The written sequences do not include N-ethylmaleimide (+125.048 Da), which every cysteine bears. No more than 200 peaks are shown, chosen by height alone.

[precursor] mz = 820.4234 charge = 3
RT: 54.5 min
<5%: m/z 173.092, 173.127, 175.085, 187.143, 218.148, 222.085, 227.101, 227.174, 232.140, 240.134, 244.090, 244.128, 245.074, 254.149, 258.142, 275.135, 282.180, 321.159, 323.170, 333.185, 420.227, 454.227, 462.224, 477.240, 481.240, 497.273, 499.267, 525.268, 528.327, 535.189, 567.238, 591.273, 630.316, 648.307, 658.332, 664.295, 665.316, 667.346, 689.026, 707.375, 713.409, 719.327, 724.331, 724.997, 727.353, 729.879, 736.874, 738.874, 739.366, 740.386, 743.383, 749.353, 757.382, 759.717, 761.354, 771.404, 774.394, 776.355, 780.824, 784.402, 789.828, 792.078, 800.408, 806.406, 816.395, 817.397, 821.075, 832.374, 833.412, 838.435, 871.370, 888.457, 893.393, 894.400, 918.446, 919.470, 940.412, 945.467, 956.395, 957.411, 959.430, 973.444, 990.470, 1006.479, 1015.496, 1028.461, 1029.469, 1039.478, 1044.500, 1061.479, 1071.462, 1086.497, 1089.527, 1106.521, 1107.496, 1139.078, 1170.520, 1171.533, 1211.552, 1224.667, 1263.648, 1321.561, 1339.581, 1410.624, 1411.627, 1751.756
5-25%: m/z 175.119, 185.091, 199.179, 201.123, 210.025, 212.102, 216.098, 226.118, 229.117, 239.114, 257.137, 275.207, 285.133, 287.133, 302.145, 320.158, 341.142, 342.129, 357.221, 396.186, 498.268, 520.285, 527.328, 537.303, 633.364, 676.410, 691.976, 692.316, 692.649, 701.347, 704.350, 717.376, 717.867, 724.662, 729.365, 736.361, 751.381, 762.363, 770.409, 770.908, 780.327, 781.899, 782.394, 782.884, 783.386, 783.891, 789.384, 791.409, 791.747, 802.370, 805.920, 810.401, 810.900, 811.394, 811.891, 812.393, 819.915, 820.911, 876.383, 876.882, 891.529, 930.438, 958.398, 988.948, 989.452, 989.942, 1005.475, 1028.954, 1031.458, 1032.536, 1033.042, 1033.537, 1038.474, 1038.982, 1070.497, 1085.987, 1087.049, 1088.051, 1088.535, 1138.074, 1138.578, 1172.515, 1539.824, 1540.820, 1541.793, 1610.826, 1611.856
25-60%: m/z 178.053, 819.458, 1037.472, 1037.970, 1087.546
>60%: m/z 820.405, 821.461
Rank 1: SPPNPENIAPGYSGPLKEIPPER
Posterior probability: 90%
Next best: none close
Modified residues: none
Formula: C110H171N29O35
Calculated mass: 2458.2492 Da
Intensity explained: 15%
Bonds covered: 8 of 22
Observed mass: 2458.248 Da
Residues whose order the peaks leave open: P3-N4, P5-I8, P10-K17, E18-I19, P20-E22
Interpreted peaks: 175.119 = y1, 498.268 = y4, 740.386 = y6, 1539.824 = y14, 770.409 = y14(2+), 1610.826 = y15, 805.920 = y15(2+), 1032.536 = y19(2+), 1138.074 = y21(2+), 791.409 = y22(3+), 185.091 = b2, 396.186 = b4, 287.133 = y2-17, 481.240 = y4-17, 832.374 = b8-17, 254.149 = a3, 499.267 = y4 iso1, 770.908 = y14(2+) iso1, 771.404 = y14(2+) iso2, 791.747 = y22(3+) iso1, 792.078 = y22(3+) iso2, 1033.042 = y19(2+) iso1, 1033.537 = y19(2+) iso2, 1138.578 = y21(2+) iso1, 1139.078 = y21(2+) iso2, 1540.820 = y14 iso1

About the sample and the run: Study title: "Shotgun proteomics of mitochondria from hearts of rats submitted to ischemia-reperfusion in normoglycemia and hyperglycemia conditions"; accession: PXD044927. The analysed material came from Rattus norvegicus. Recorded for this sample: material: cardiac mitochondria; treatment: ex vivo ischemia-reperfusion; medium: hyperglycemic Krebs-Henseleit buffer. Proteins were cut into peptides with trypsin. Instrument of acquisition: Q Exactive HF.